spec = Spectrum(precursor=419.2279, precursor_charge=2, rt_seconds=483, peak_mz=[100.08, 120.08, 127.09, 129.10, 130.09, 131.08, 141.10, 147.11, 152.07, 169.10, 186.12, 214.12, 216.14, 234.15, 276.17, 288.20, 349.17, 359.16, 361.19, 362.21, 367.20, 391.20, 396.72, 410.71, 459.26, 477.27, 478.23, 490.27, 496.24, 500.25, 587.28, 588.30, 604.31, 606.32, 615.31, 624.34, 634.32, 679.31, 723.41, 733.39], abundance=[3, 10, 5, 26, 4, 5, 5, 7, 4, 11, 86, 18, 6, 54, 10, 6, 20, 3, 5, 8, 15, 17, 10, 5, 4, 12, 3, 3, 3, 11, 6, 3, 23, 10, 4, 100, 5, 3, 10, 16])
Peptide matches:
1. NVFKDSK, 99%
PTMs: none
Calculated mass: 836.4392 Da
Mass error: +2.4 ppm
Share of listed intensity explained: 80%
Bonds covered: 6 of 6
Protein's organism: Methanococcus maripaludis
Order taken from the database: none
Peak assignments: imm(F) at 120.08; y1-H2O at 129.10; y1-NH3 at 130.09; y1 at 147.11; a2 at 186.12; b2 at 214.12; y2-H2O at 216.14; y2 at 234.15; FK internal at 276.17; y3 at 349.17; b3 at 361.19; y6++ at 362.21; FKD internal at 391.20; p-NH3++ at 410.71; y4-H2O at 459.26; y4 at 477.27; FKDS internal at 478.23; VFKD internal at 490.27; b5-NH3 at 587.28; b5 at 604.31; y5-H2O at 606.32; y5 at 624.34; y6 at 723.41

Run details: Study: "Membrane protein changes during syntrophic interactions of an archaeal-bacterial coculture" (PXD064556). Organisms in this study: Nitratidesulfovibrio vulgaris str. Hildenborough and Methanococcus maripaludis S2. Recorded for this sample: treatment: monoculture; material: whole cells; medium: CCMA medium, anaerobic, 37 °C; time: stationary phase. Digested with trypsin. The instrument in this experiment was Orbitrap Exploris 480; ions were fragmented by HCD.